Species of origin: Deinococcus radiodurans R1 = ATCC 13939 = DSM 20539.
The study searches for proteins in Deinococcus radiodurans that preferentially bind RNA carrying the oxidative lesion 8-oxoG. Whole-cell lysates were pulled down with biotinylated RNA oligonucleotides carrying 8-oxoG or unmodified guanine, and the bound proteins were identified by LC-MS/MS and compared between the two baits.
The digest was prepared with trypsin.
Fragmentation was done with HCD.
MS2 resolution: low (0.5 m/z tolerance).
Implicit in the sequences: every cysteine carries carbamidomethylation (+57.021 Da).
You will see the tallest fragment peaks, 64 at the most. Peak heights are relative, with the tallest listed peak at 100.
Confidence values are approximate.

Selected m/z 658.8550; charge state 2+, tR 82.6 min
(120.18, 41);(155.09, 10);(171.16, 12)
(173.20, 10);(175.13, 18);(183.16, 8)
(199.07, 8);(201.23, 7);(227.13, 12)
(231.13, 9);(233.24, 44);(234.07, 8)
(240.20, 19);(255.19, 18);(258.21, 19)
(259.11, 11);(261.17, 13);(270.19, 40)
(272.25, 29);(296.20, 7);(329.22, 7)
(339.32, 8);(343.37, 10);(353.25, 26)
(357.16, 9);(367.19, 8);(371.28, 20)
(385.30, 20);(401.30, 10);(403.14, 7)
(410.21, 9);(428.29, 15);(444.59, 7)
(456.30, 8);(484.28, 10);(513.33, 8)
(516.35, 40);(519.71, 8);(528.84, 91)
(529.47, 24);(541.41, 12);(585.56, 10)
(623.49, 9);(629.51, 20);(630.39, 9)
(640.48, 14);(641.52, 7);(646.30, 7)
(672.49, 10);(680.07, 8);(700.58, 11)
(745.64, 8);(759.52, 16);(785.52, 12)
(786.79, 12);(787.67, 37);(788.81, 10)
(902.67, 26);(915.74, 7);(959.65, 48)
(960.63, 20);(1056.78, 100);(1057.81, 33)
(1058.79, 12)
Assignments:
175.13	y1
272.25	y2
385.30	y3
516.35	y4
629.51	y5
700.58	y6
787.67	y7
902.67	y8
959.65	y9
1056.78	y10
528.84	y10^2+
585.56	y11^2+
261.17	b2
255.19	y2-17
367.19	y3-18
513.33	b5-17
233.24	a2
630.39	y5 M+1
788.81	y7 M+1
960.63	y9 M+1
1057.81	y10 M+1
Peptide candidates: {"FLPGDSAIMIPR": 0.99}
Modifications: none; Elemental formula: C60H97N15O16S; Monoisotopic mass: 1315.6958 Da; Cleavages seen: 11 of 11; From protein: Glycerol-3-phosphate dehydrogenase (DR_1019, Q9RVK8); Precursor neutral mass: 1315.695 Da; Residues the ladder does not order: none